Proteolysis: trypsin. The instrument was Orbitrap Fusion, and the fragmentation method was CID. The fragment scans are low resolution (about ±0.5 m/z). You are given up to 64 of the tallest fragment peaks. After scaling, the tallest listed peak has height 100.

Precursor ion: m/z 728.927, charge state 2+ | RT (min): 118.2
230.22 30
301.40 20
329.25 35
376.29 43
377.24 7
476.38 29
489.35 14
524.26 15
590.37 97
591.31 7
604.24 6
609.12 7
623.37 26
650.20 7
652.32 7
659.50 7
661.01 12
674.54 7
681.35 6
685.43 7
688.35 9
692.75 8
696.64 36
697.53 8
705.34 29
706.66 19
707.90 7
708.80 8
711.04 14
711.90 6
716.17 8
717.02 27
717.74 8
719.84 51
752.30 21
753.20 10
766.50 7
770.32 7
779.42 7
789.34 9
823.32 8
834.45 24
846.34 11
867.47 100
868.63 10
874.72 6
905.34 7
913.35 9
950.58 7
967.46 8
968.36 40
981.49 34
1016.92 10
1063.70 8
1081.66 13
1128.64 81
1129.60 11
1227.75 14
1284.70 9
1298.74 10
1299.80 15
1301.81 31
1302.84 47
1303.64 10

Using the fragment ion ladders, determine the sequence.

Neutral mass 1455.839 Da (precursor m/z 728.927, 2+).

The y-ion series, read from the C-terminus, with a start of 19.018 (water plus a proton):
y1 376.29: +357.27 = K(+229.16)
y2 489.35: +113.06 = L/I
y3 590.37: +101.02 = T
y4 705.34: +114.97 = D
y5 834.45: +129.11 = E
y6 981.49: +147.04 = F
y7 1128.64: +147.15 = F
Final y -> MH+: 328.21 = V with the terminal +229.16

Here is the b series, read from the N-terminus and starting from a proton (1.007):
b1 329.25: +328.24 = V with the terminal +229.16
b2 476.38: +147.13 = F
b3 623.37: +146.99 = F
b4 752.30: +128.93 = E
b5 867.47: +115.17 = D
b6 968.36: +100.89 = T
b7 1081.66: +113.30 = L/I
From: last b ion; to: whole peptide (MH+ - H2O); difference: 357.18 = K(+229.16)

We match the spectrum to [+229.1629]-VFFEDTLK[+229.1629], calculated mass 1455.838 Da. Note that the steps do not separate L from I.

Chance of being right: 99%
Marked peaks:
- b(5), 867.47
- y(3), 590.37
- y(7), 1128.64
- p-H2O(2+), 719.84
- y(1), 376.29
- b(6), 968.36
- b(1), 329.25
- y(6), 981.49
- b(2), 476.38
- y(4), 705.34
- b(3), 623.37
- y(5), 834.45
- b(4), 752.30
- y(2), 489.35
- b(7), 1081.66
- y(7) 13C, 1129.60
- b(5) 13C, 868.63
- b(4) 13C, 753.20
- y(4)-NH3, 688.35
- y(3) 13C, 591.31
- y(1) 13C, 377.24
- b(6)-H2O, 950.58